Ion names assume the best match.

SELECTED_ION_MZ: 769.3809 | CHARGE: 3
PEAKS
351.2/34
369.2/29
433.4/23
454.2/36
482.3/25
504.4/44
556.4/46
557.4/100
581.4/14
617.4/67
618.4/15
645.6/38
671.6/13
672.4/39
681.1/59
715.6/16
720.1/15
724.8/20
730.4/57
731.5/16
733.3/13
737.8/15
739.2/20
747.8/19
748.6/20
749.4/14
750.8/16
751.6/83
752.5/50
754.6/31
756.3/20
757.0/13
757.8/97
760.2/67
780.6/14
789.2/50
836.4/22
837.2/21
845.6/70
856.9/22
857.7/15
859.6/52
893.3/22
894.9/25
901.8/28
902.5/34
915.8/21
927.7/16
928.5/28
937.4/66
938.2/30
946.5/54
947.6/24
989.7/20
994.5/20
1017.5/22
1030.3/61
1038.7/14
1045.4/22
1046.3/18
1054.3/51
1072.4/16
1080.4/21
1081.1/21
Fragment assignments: 433.4 y4, 504.4 y5 +A, 617.4 y6 +I, 859.6 y8 +EI, 946.5 y9 +S, 1017.5 y10 +A, 989.7 y18++, 1054.3 y19++ +E, 581.4 b10++, 645.6 b11++ +Q, 681.1 b12++ +A, 789.2 b14++ +SE, 845.6 b15++ +I, 937.4 b17++ +IA, 994.5 b18++ +N, 1030.3 b19++ +A, 715.6 b13-H2O++, 928.5 y9-H2O or b17-H2O++, 618.4 y6 isotope, 947.6 y9 isotope
Sequence: AQEM(ox)LNQSKDQASEIIANATK
Confidence in the match: 99%
PTMs: oxidation on M4; Calculated mass: 2305.1220 Da; Error: -0.5 ppm; Matched intensity: 38%; Residues the ladder does not order: A1-Q2, M4-D10, T20-K21

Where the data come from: The study covers Bathymodiolus thermophilus and Bathymodiolus azoricus. Recorded for this sample: material: gill tissue. Proteolysis: trypsin. Expect fragment mass errors of up to 0.5 m/z.